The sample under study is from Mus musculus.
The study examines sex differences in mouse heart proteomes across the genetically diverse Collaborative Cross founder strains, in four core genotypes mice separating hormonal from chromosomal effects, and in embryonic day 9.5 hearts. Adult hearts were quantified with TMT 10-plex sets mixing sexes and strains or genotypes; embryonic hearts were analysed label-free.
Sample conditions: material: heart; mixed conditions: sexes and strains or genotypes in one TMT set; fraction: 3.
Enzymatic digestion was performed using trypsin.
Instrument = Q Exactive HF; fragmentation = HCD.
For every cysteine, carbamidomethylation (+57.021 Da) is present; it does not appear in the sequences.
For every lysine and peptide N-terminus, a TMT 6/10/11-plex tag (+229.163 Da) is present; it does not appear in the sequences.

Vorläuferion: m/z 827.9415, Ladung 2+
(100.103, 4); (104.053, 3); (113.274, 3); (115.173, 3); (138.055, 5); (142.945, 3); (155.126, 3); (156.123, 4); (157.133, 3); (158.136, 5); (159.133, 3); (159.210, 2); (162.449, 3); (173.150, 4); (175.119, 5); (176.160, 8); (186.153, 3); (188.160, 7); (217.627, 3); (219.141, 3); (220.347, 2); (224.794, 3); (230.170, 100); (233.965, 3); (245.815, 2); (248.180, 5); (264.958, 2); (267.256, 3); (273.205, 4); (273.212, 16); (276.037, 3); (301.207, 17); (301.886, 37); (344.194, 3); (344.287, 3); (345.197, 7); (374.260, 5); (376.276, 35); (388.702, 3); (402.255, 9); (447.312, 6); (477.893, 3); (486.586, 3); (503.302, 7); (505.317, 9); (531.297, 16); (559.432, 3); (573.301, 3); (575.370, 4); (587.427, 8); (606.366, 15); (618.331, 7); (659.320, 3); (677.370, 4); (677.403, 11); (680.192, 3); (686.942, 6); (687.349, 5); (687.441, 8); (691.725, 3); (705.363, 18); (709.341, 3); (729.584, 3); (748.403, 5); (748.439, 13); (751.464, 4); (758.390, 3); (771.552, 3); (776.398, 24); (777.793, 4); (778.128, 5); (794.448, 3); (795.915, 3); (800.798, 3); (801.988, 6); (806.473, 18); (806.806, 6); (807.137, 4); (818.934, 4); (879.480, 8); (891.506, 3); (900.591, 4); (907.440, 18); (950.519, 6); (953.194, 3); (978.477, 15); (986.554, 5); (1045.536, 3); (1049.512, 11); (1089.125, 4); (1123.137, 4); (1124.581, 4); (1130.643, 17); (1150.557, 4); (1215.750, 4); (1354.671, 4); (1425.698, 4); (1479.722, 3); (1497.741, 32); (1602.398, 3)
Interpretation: ATESSAMAATEK
Match probability: 0.99
Modified residues: only the fixed ones | Formula: C63[13C]8H121N15[15N]2O25S | Calculated mass: 1653.8649 Da | Error: +2.1 ppm | Backbone bonds with an ion: 11 of 11 | Source protein: NADH dehydrogenase [ubiquinone] 1 alpha subcomplex subunit 7 (Ndufa7, A0A068BGR9) | Protein's organism: Mus musculus | Order not shown by the fragments: none
Identified fragments: 104.053 imm(M), 230.170 whole tag, 273.212 a1, 301.207 b1, 374.260 a2, 376.276 y1, 402.255 b2, 503.302 a3, 505.317 y2, 531.297 b3, 606.366 y3, 618.331 b4, 677.370 a5, 677.403 y4, 687.349 b5-H2O, 705.363 b5, 748.403 a6, 748.439 y5, 758.390 b6-H2O, 776.398 b6, 818.934 prec-H2O^2, 879.480 y6, 907.440 b7, 950.519 y7, 978.477 b8, 1049.512 b9, 1124.581 y9, 1150.557 b10, 1354.671 y11